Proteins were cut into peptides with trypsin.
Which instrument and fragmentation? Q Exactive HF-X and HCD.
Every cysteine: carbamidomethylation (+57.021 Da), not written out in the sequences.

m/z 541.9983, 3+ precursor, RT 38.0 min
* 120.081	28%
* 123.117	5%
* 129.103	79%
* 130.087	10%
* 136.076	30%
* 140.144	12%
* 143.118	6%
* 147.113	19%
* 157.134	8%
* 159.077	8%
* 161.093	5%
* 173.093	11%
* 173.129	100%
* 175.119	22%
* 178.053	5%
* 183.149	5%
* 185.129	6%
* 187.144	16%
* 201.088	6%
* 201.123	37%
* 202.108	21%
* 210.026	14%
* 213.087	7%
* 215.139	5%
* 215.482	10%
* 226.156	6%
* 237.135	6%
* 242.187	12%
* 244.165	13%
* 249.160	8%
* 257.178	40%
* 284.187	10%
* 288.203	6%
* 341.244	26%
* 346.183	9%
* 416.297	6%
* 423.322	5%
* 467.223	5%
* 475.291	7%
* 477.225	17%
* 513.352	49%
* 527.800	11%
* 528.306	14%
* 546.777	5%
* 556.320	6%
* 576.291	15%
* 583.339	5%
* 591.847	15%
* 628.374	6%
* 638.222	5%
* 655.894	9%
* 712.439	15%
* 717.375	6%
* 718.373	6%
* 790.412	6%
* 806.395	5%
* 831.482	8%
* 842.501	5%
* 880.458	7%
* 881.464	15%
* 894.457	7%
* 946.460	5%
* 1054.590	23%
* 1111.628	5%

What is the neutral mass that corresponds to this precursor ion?
Multiplying (m/z − 1.00728) by 3 gives a neutral mass of 1622.973 Da.

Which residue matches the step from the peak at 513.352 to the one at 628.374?
The residue matching the gap of 115.022 is aspartate (D), residue mass 115.027.

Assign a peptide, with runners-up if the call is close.
1. SILKKPDLTDPKLR: near certain

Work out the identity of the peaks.
173.13 -> a2; 175.12 -> y1; 201.12 -> b2; 257.18 -> y4(2+); 288.20 -> y2; 416.30 -> y3; 475.29 -> y12(3+); 513.35 -> y4; 527.80 -> y9(2+); 528.31 -> y9(2+) iso1; 556.32 -> b10(2+); 583.34 -> y10-17(2+); 591.85 -> y10(2+); 628.37 -> y5; 655.89 -> y11(2+); 712.44 -> y12(2+); 842.50 -> y7; 1054.59 -> y9; 1111.63 -> b10